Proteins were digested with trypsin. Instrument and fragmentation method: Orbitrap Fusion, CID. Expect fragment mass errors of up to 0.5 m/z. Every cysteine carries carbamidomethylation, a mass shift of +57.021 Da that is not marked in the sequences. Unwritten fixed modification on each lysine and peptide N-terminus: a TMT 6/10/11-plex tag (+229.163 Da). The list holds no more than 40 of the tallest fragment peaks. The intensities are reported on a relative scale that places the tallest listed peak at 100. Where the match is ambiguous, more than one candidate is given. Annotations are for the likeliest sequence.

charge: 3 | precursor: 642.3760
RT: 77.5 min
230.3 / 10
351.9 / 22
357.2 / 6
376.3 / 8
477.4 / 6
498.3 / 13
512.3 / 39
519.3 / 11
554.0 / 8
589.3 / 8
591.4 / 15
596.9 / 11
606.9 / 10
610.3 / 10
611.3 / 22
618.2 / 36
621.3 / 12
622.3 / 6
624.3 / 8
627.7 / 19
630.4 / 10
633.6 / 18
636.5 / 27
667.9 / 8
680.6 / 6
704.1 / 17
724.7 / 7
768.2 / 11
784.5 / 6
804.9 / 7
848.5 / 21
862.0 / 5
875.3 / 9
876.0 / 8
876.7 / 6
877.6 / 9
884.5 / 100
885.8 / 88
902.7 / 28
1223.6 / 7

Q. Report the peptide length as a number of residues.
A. 10 residues long.

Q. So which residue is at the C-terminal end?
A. Lysine, K.

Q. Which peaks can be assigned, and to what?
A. 376.3 [y1+ +K]; 477.4 [y2+ +T]; 591.4 [y3+ +N]; 902.7 [y6+ +PTI]; 630.4 [y7++ +K]; 704.1 [y8++ +F]; 519.3 [b2+ +CE]; 512.3 [b4++ +FK]; 611.3 [b6++ +PT]; 667.9 [b7++ +I]; 724.7 [b8++ +N]; 636.5 [prec-H2O+++]

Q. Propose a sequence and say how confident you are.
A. CEFKPTINTK (99%)

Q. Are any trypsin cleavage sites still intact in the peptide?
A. Zero.